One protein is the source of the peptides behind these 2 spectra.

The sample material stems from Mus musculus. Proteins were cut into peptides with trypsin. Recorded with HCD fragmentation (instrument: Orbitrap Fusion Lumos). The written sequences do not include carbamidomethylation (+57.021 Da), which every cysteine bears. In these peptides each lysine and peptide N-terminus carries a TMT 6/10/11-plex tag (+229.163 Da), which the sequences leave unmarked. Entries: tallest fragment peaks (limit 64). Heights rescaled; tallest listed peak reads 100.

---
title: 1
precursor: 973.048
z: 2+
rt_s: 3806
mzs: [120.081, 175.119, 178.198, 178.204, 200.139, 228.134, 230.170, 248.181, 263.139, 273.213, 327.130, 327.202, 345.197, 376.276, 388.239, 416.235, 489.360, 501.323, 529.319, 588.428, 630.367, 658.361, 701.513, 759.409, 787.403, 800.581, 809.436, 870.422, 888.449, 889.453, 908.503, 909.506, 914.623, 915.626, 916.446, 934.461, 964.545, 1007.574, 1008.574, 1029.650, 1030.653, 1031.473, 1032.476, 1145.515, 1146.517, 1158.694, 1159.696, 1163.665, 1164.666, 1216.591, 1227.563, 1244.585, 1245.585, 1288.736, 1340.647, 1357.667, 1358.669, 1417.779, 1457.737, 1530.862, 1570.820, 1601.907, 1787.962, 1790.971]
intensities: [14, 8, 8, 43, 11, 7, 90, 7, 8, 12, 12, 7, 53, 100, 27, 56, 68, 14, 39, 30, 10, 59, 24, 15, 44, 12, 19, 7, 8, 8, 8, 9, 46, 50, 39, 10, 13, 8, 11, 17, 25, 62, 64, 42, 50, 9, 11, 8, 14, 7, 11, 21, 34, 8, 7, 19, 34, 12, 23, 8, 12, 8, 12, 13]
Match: DALEEEDNVLVLK
Conf.: 99%
Annotation:
* 230.170 = intact tag
* 327.202 = int NVL
* 345.197 = b(1)+
* 376.276 = y(1)+
* 388.239 = a(2)+
* 416.235 = b(2)+
* 489.360 = y(2)+
* 501.323 = a(3)+
* 529.319 = b(3)+
* 588.428 = y(3)+
* 630.367 = a(4)+
* 658.361 = b(4)+
* 701.513 = y(4)+
* 759.409 = a(5)+
* 787.403 = b(5)+
* 800.581 = y(5)+
* 888.449 = a(6)+
* 889.453 = a(6)+ M+1
* 914.623 = y(6)+
* 915.626 = y(6)+ M+1
* 916.446 = b(6)+
* 1029.650 = y(7)+
* 1031.473 = b(7)+
* 1032.476 = b(7)+ M+1
* 1145.515 = b(8)+
* 1146.517 = b(8)+ M+1
* 1158.694 = y(8)+
* 1159.696 = y(8)+ M+1
* 1216.591 = a(9)+
* 1227.563 = b(9)-NH3+
* 1244.585 = b(9)+
* 1340.647 = b(10)-NH3+
* 1357.667 = b(10)+

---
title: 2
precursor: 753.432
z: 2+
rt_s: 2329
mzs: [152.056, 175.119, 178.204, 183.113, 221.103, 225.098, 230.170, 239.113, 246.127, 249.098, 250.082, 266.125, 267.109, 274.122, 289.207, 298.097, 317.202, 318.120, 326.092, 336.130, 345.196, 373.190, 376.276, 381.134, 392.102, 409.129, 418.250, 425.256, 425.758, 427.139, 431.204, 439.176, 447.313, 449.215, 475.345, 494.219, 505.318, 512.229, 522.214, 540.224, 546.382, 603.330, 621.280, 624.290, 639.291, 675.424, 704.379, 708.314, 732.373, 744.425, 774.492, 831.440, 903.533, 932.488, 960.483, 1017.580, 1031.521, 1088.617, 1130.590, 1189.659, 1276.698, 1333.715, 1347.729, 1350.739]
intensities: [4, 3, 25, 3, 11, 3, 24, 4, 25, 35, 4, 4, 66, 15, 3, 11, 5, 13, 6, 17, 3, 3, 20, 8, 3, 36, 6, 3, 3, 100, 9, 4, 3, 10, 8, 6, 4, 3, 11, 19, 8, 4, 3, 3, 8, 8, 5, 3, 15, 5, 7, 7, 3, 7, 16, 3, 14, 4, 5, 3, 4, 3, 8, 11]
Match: STANEVEAVK
Conf.: 99%
Annotation:
* 230.170 = intact tag
* 289.207 = a(1)+
* 317.202 = b(1)+
* 376.276 = y(1)+
* 418.250 = b(2)+
* 475.345 = y(2)+
* 546.382 = y(3)+
* 603.330 = b(4)+
* 675.424 = y(4)+
* 704.379 = a(5)+
* 732.373 = b(5)+
* 744.425 = parent-H2O++
* 774.492 = y(5)+
* 831.440 = b(6)+
* 903.533 = y(6)+
* 932.488 = a(7)+
* 960.483 = b(7)+
* 1017.580 = y(7)+
* 1031.521 = b(8)+
* 1088.617 = y(8)+
* 1130.590 = b(9)+
* 1189.659 = y(9)+

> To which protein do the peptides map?
Protein disulfide-isomerase (P4hb, P09103).

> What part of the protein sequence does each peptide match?
DALEEEDNVLVLK (20-32), STANEVEAVK (429-438).

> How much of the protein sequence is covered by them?
23 of 509 residues; coverage 5%.